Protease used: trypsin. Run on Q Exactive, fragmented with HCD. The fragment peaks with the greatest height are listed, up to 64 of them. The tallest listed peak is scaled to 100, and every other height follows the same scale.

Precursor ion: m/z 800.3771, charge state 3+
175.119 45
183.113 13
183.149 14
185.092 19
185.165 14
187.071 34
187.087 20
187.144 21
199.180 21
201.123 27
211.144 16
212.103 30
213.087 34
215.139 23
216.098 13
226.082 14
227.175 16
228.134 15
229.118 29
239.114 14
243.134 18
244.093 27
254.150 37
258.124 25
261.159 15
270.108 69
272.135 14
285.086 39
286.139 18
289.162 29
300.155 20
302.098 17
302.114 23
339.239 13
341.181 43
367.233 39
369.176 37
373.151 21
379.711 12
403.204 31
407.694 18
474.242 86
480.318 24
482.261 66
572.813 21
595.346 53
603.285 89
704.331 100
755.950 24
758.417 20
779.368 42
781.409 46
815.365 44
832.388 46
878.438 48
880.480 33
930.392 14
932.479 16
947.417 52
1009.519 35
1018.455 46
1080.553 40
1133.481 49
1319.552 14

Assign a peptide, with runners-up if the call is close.
DPGVLIGEVEAWDADQTEANNR, 99%

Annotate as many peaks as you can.
175.119 = y1 | 185.092 = a2 | 187.071 = internal GE | 199.180 = internal LI-CO | 201.123 = internal EV-CO | 213.087 = b2 | 216.098 = internal DQ-CO | 227.175 = internal LI | 229.118 = internal EV | 244.093 = internal DQ | 254.150 = internal PGV | 258.124 = internal AW | 270.108 = b3 | 272.135 = y2-NH3 | 286.139 = internal GEV | 289.162 = y2 | 300.155 = internal IGE | 302.098 = internal DAD | 302.114 = internal WD | 341.181 = a4 | 367.233 = internal PGVL | 369.176 = b4 | 373.151 = internal AWD | 403.204 = y3 | 407.694 = y7-H2O^2 | 474.242 = y4 | 480.318 = internal PGVLI | 482.261 = b5 | 595.346 = b6 | 603.285 = y5 | 704.331 = y6 | 781.409 = b8 | 815.365 = y7-NH3 | 832.388 = y7 | 880.480 = b9 | 930.392 = y8-NH3 | 947.417 = y8 | 1009.519 = b10 | 1018.455 = y9 | 1080.553 = b11 | 1133.481 = y10 | 1319.552 = y11

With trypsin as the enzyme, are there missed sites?
None.

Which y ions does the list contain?
y1, y2, y3, y4, y5, y6, y7, y8, y9, y10 and y11.